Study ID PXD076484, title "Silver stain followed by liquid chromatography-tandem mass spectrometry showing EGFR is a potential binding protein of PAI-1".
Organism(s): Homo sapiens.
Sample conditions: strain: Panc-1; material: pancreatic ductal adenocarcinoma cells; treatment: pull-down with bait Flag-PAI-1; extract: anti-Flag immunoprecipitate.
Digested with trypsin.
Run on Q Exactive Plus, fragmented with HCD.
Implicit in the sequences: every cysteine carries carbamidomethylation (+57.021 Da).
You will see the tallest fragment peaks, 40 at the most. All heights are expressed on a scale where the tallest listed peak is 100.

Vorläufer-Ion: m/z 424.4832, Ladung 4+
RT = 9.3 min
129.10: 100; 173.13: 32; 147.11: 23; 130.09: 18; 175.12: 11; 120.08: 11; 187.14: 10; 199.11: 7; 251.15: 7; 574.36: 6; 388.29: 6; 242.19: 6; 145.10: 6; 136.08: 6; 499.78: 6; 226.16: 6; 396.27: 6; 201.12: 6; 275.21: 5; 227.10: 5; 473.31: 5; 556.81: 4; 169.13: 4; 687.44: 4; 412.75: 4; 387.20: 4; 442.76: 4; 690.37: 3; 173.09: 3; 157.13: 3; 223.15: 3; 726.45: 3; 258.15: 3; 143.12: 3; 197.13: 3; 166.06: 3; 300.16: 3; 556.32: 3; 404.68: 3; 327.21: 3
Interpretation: SLKPESGGN(deam)HIADLKK
Assignment confidence: 75%
Observed mass: 1693.904 Da
Interpreted peaks: {"129.10": "y1-18", "130.09": "y1-17", "147.11": "y1", "173.13": "a2", "201.12": "b2", "275.21": "y2", "300.16": "int(IAD)", "388.29": "y3", "412.75": "y7^2", "574.36": "y5", "687.44": "y6"}